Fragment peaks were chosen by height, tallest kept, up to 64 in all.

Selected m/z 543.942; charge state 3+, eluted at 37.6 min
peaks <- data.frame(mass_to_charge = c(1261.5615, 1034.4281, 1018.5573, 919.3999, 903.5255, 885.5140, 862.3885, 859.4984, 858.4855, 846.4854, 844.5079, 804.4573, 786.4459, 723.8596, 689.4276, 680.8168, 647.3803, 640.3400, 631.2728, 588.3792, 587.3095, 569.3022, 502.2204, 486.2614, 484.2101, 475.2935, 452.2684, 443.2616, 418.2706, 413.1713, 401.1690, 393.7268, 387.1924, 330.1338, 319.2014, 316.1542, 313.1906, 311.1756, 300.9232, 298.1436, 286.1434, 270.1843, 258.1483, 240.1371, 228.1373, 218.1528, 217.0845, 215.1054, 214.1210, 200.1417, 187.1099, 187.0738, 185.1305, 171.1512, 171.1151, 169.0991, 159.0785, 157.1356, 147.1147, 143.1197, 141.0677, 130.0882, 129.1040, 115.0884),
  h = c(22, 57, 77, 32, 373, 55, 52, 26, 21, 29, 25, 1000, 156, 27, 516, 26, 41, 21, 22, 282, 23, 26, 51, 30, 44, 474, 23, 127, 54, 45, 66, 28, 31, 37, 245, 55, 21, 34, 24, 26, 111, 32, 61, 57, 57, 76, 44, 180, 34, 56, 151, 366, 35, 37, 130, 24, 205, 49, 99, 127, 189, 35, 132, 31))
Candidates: {"VAVVNLDDGGQYHDK": "90%"}
Formula: C70H108N20O25 | Share of listed intensity explained: 10% | Bonds covered: 6 of 14 | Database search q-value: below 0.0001
Annotated peaks: [(147.1147, "y(1)"), (919.3999, "y(8)"), (1034.4281, "y(9)"), (1261.5615, "y(11)"), (680.8168, "y(12)++"), (171.1151, "b(2)"), (270.1843, "b(3)"), (129.1040, "y(1)-H2O"), (130.0882, "y(1)-NH3"), (143.1197, "a(2)")]

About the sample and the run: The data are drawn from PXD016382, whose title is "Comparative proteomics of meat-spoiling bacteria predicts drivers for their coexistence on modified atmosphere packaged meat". The sample: material: bacterial cells; medium: meat simulation medium; time: exponential growth phase. The digesting enzyme was trypsin. MS instrument: Q Exactive HF-X | fragmentation: HCD.